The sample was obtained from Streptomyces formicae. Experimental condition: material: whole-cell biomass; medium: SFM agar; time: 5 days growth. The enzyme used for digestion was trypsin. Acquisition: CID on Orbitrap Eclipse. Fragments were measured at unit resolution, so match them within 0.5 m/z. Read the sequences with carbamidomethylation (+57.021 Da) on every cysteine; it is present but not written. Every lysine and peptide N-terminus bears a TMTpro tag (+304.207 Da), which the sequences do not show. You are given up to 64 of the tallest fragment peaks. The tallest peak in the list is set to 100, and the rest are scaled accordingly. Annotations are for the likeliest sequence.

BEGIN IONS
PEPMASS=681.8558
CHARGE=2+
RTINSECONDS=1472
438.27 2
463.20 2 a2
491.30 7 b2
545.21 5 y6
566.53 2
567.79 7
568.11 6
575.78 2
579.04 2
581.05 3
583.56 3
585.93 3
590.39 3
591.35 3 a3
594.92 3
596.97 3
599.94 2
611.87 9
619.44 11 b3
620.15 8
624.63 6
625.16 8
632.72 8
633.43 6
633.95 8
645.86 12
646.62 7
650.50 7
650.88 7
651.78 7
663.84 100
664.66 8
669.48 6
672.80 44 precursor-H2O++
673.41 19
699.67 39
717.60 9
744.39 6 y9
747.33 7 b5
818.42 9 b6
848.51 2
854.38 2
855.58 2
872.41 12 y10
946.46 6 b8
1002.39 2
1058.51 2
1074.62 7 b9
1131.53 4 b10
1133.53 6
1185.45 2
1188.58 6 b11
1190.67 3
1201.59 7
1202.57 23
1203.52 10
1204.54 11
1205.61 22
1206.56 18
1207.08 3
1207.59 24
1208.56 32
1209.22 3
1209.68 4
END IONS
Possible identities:
#1 GEQGAAGAQGGR [confident]
Theoretical neutral mass: 1361.6972 Da
Error: -0.1 ppm
Bonds covered: 8 of 11
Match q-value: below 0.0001
Organism: Streptomyces formicae
Order not fixed by the main ion series: G1-E2, G4-A5, G7-A8